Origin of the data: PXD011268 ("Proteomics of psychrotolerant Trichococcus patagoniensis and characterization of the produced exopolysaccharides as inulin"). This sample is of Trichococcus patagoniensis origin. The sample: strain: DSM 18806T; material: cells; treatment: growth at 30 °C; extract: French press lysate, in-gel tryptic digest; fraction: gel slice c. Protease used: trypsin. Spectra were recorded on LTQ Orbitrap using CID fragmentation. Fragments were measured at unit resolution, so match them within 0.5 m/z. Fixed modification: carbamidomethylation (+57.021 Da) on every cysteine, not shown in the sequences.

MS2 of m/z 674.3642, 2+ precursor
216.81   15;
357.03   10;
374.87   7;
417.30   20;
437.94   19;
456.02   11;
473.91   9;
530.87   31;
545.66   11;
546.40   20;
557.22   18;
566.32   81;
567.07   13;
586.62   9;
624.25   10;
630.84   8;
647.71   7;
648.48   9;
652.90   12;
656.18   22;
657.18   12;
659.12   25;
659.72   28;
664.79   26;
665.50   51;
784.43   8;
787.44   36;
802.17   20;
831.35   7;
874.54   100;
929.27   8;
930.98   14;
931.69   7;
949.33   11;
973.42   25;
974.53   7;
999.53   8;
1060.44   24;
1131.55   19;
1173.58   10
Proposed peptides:
#1 SEASVSKIEIER	very high
Mods: none
Calculated mass: 1346.7042 Da
Error: +7.2 ppm
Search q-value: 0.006
Protein: Small ribosomal subunit protein uS3 (rpsC, A0A2T5IP89)
Position in protein: 47-58
Organism: Trichococcus patagoniensis
Peak assignments: 216.81 is b2 | 357.03 is b4-H2O | 374.87 is b4 | 417.30 is y3 | 437.94 is y7(2+) | 456.02 is b5-H2O | 473.91 is b5 | 530.87 is y9(2+) | 546.40 is y4 | 557.22 is y10-H2O(2+) | 566.32 is y10(2+) | 630.84 is y11(2+) | 659.12 is y5 | 665.50 is precursor-H2O(2+) | 784.43 is b8-H2O | 787.44 is y6 | 802.17 is b8 | 874.54 is y7 | 973.42 is y8 | 974.53 is y8 M+1 | 1060.44 is y9 | 1131.55 is y10 | 1173.58 is b11